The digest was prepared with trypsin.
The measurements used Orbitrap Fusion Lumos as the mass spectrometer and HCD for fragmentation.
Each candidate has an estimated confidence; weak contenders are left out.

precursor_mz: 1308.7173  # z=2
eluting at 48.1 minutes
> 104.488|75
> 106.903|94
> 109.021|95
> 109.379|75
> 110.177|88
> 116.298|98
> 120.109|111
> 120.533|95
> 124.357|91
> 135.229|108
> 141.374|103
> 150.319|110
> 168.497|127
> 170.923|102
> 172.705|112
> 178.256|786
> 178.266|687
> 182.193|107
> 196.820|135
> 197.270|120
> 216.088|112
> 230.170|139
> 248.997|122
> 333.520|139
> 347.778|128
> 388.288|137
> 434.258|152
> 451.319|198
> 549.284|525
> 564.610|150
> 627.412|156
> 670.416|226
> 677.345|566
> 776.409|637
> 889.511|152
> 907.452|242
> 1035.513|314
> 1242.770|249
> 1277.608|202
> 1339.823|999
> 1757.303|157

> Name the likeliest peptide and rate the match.
[TMTpro]-EDQVMQQNPPK[TMTpro]FDK[TMTpro]
Estimated confidence: near certain

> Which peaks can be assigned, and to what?
434.258 -> b1, 451.319 -> y1, 549.284 -> b2, 627.412 -> int PPK[TMTpro], 677.345 -> b3, 776.409 -> b4, 889.511 -> int PPK[TMTpro]FD, 907.452 -> b5, 1035.513 -> b6, 1242.770 -> y5, 1277.608 -> b8, 1339.823 -> y6